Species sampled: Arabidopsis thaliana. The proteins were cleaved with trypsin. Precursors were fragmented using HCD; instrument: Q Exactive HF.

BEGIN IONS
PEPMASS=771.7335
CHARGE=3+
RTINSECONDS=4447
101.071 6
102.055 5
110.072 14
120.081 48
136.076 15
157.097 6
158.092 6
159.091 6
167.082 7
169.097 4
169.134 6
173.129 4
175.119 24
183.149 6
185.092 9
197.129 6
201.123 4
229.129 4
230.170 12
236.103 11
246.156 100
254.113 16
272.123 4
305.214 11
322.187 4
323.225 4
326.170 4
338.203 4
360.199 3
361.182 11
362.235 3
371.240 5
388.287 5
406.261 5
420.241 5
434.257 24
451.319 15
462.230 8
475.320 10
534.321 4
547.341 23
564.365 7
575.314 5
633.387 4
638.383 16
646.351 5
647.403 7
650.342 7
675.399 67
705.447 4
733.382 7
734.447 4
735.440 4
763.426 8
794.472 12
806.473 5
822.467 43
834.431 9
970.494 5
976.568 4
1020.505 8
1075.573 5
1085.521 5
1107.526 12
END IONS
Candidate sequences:
* (tmtpro)-ELQFPSSLSGETSAITN(deam)AR 0.99
Modifications: a TMTpro tag on the N-terminus and deamidation on N17 | Elemental formula: C93[13C]7H162N24[15N]2O36 | Error: -1.5 ppm | Matched intensity: 69% | Cleavages seen: 13 of 18 | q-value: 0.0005 | Order not fixed by the main ion series: P5-L8, S9-E11
Matched peaks: [(175.119, "y1"), (246.156, "y2"), (361.182, "y3"), (462.230, "y4"), (575.314, "y5"), (646.351, "y6"), (733.382, "y7"), (834.431, "y8"), (1107.526, "y11"), (434.257, "b1"), (547.341, "b2"), (675.399, "b3"), (822.467, "b4"), (158.092, "y1-17"), (229.129, "y2-17"), (1075.573, "b7-18"), (406.261, "a1"), (647.403, "a3"), (794.472, "a4"), (157.097, "internal PS-28"), (167.082, "internal PS-18"), (173.129, "internal SL-28"), (185.092, "internal PS"), (201.123, "internal SL"), (254.113, "internal PSS-18"), (272.123, "internal PSS"), (101.071, "immonium Q"), (102.055, "immonium E"), (120.081, "immonium F"), (305.214, "tag ion")]